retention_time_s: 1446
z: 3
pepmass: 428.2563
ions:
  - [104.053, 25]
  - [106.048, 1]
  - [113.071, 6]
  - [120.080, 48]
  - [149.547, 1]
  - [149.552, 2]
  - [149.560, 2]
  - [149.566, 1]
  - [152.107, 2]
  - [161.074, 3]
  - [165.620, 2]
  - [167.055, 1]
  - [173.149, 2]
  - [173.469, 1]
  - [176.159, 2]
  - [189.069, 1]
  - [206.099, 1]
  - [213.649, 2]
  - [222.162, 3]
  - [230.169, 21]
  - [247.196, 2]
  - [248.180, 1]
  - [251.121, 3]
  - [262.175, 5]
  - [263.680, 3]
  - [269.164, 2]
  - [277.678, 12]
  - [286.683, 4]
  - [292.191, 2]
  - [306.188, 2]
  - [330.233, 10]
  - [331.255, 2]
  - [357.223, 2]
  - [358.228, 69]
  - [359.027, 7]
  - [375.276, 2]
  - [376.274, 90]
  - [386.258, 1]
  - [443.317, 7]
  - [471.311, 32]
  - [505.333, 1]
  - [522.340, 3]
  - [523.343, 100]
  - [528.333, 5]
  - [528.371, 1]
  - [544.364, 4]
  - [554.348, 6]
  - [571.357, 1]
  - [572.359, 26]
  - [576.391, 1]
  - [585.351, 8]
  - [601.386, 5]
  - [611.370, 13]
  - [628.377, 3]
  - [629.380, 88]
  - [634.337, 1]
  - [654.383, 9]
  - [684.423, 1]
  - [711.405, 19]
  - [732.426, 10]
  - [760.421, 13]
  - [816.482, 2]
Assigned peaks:
immonium M 104.053
immonium F 120.080
internal GM-28 161.074
internal GM 189.069
cleaved tag 230.169
y2^2 262.175
a1 330.233
b1 358.228
y1 376.274
a2 443.317
b2 471.311
y2-18 505.333
y2 523.343
a3 544.364
b3-18 554.348
b3 572.359
a4 601.386
b4-18 611.370
b4 629.380
y3 654.383
y4 711.405
a5 732.426
b5 760.421
ID: (+229.16)-QLTGMFK(+229.16)
Chance of being right: 99%
Other contenders: none
Mods: a TMT 6/10/11-plex tag on the N-terminus and a TMT 6/10/11-plex tag on K7 | Molecular formula: C53[13C]8H101N11[15N]2O14S | Error: -3.9 ppm | Share of listed intensity explained: 86% | Bond coverage: 6 of 6 | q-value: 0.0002 | Residues whose order the peaks leave open: none

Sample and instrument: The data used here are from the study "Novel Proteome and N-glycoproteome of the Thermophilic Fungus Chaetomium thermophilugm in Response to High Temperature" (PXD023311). Species of origin: Thermochaetoides thermophila. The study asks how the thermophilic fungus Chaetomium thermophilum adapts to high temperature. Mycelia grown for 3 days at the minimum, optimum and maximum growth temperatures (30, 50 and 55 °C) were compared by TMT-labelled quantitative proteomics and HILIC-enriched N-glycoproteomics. Experimental condition: strain: CGMCC 3.17990; material: mycelium; medium: CCM medium; time: 3 days growth; temperature: 30, 50 and 55 °C mixed in one TMT set; fraction: 10. Peptides were generated by digestion with trypsin. Mass spectrometer Q Exactive Plus, fragmentation HCD.